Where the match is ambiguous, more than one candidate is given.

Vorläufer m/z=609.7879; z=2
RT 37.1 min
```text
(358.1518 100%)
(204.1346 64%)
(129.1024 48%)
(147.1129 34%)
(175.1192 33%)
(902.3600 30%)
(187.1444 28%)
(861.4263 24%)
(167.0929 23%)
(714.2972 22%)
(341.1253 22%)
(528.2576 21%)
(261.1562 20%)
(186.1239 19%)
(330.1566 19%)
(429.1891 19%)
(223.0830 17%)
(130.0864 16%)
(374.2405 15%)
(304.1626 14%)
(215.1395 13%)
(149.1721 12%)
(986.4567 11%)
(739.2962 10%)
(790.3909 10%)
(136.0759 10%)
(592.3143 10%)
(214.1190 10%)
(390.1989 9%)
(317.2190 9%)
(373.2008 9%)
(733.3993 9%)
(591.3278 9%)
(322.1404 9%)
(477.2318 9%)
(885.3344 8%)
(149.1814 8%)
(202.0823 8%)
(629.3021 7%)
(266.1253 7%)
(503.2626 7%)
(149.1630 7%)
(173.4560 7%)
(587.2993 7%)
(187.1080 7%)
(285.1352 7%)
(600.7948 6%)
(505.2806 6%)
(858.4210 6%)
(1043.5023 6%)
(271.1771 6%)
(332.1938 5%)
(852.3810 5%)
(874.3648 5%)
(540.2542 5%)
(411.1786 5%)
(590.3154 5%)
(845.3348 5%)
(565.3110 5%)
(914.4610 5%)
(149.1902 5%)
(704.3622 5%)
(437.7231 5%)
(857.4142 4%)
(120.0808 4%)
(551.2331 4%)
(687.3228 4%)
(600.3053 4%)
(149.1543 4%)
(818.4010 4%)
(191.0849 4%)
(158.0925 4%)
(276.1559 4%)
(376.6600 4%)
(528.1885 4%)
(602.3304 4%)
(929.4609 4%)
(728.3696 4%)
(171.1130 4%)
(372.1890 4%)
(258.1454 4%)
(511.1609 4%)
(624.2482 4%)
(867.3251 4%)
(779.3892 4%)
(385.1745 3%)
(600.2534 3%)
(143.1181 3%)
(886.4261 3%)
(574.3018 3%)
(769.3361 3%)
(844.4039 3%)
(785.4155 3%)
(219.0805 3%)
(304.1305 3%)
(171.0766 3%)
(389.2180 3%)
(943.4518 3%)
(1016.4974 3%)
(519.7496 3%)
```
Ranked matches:
  YH(cam)AGNNMGIGK (75%)
Observed mass: 1217.561 Da
Peak identities: 129.10 y1-H2O; 130.09 y1-NH3; 136.08 imm Y; 143.12 internal GI-CO; 147.11 y1; 171.11 internal GI; 186.12 y2-H2O; 187.11 y2-NH3; 204.13 y2; 266.13 internal H(cam)A; 317.22 y3; 330.16 a2; 358.15 b2; 374.24 y4; 411.18 b3-H2O; 429.19 b3; 505.28 y5; 528.26 y10(2+); 600.25 b5; 714.30 b6; 790.39 y8; 844.40 y9-NH3; 845.33 b7; 861.43 y9; 874.36 a8; 885.33 b8-NH3; 902.36 b8

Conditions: Derived from Fusobacterium nucleatum subsp. nucleatum ATCC 23726. Sample conditions: strain: ATCC 23726; material: cells; genome: NZ_CP028109.1. The digesting enzyme was trypsin. MS/MS on Orbitrap Fusion, fragmentation by HCD.